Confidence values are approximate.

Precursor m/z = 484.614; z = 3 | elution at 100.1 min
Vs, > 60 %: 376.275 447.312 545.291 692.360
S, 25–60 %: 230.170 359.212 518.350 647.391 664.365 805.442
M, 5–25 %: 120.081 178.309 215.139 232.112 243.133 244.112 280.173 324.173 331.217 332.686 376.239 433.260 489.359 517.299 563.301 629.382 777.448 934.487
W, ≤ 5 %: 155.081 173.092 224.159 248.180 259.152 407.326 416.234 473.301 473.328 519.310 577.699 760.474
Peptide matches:
1) [TMT6plex]-EWFLEAAK[TMT6plex]	99%
Mods: a TMT 6/10/11-plex tag on the N-terminus and a TMT 6/10/11-plex tag on K8; Molecular formula: C64[13C]8H108N12[15N]2O17; Intensity explained: 82%; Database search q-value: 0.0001
Annotated peaks:
- F immonium, 120.08
- internal LE-CO, 215.14
- y_2^2, 224.16
- intact tag, 230.17
- internal LE, 243.13
- a_1, 331.22
- b_1, 359.21
- y_1, 376.28
- y_2, 447.31
- a_2, 517.30
- y_3, 518.35
- b_2, 545.29
- y_4-H2O, 629.38
- y_4, 647.39
- a_3, 664.37
- b_3, 692.36
- y_5, 760.47
- a_4, 777.45
- b_4, 805.44
- b_5, 934.49

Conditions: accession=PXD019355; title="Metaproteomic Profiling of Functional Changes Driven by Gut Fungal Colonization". Derived from Mus musculus. The sample: material: jejunal tissue. The proteins were cleaved with trypsin. The fragmentation method was HCD, and the measurements were made on Orbitrap Fusion Lumos.